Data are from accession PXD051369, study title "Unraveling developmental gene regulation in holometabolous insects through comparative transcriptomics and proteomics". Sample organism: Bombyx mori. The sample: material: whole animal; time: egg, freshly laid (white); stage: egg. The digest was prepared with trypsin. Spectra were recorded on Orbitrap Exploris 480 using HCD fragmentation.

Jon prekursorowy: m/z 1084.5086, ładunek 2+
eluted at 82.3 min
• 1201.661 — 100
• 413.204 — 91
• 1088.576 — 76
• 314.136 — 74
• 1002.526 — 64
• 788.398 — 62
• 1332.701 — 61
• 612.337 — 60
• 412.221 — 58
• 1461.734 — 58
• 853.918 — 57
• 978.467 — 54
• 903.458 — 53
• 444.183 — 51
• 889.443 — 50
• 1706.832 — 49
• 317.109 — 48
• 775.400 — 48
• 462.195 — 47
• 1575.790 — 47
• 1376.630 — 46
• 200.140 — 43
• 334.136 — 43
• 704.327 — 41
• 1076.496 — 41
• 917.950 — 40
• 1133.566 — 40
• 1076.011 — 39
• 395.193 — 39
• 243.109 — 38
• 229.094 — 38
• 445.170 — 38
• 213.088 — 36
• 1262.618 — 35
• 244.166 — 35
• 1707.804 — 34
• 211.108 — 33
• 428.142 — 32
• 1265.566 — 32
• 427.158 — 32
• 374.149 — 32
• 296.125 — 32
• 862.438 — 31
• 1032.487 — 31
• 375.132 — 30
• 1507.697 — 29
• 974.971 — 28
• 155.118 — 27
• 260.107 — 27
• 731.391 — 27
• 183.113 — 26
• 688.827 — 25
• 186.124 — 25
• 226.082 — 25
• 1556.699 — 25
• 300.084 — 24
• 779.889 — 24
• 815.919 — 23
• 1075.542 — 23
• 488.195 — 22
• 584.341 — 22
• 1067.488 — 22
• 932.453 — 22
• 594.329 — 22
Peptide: KAPDTVYQK(cam)LMENMQNNS, 90%
Modified residues: carbamidomethylation on K9 | Chemical formula: C90H146N26O32S2 | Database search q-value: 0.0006 | Protein match: Egg-specific protein (693022, Q17219) | Residues: 542-559 | Measured neutral mass: 2167.003 Da | Residues the ladder does not order: K1-A2, P3-D4, T5-V6, N17-S18
Assigned peaks:
* 183.113 = b_2-17
* 200.140 = b_2
* 213.088 = internal PD
* 229.094 = internal NN
* 243.109 = internal QN
* 260.107 = internal MQ
* 296.125 = internal PDT-18
* 314.136 = internal PDT
* 317.109 = y_3-17
* 334.136 = y_3
* 374.149 = internal NMQ
* 375.132 = internal MEN
* 395.193 = b_4-17
* 412.221 = b_4
* 413.204 = internal PDTV
* 444.183 = y_4-18
* 445.170 = y_4-17
* 462.195 = y_4
* 488.195 = internal NMQN
* 584.341 = a_6
* 594.329 = b_6-18
* 612.337 = b_6
* 704.327 = internal PDTVYQ
* 775.400 = b_7
* 779.889 = b_13-17^2+
* 788.398 = b_13^2+
* 853.918 = b_14^2+
* 903.458 = b_8
* 917.950 = b_15^2+
* 974.971 = b_16^2+
* 1088.576 = b_9
* 1201.661 = b_10
* 1265.566 = y_10
* 1332.701 = b_11
* 1461.734 = b_12
* 1556.699 = y_12
* 1575.790 = b_13
* 1706.832 = b_14